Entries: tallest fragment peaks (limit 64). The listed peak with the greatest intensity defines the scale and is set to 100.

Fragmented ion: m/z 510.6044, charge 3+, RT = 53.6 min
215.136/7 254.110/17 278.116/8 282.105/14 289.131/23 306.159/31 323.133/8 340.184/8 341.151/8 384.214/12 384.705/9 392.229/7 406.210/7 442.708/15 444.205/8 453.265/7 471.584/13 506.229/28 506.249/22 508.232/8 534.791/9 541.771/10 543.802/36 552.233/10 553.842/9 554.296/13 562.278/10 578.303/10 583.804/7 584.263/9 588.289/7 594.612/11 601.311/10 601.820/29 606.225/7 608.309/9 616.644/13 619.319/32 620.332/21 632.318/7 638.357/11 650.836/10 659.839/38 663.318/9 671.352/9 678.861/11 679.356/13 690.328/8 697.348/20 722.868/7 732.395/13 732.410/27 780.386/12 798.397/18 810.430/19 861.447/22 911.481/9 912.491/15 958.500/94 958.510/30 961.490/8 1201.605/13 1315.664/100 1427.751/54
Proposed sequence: TLNDKPELLAEMR
Conf.: high
Next best: -
Chemical formula: C65H112N18O22S
Calculated mass: 1528.7919 Da
Bonds covered: 8 of 12
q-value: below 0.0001
Organism: Flavobacterium johnsoniae
Neutral mass: 1528.791 Da
Fragment ions: 215.136 -> b2, 289.131 -> y2-NH3, 306.159 -> y2, 340.184 -> int PEL, 444.205 -> b4, 534.791 -> y9-H2O++, 543.802 -> y9++, 554.296 -> b5-H2O, 601.311 -> y10++, 619.319 -> y5, 732.410 -> y6, 780.386 -> b7-H2O, 798.397 -> b7, 861.447 -> y7, 911.481 -> b8, 958.500 -> y8, 1201.605 -> y10, 1315.664 -> y11

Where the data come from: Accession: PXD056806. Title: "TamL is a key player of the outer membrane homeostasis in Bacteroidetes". The sample originates from Flavobacterium johnsoniae. The sample: medium: CYE medium. Protease for the digest: trypsin. For these measurements the instrument was timsTOF Pro.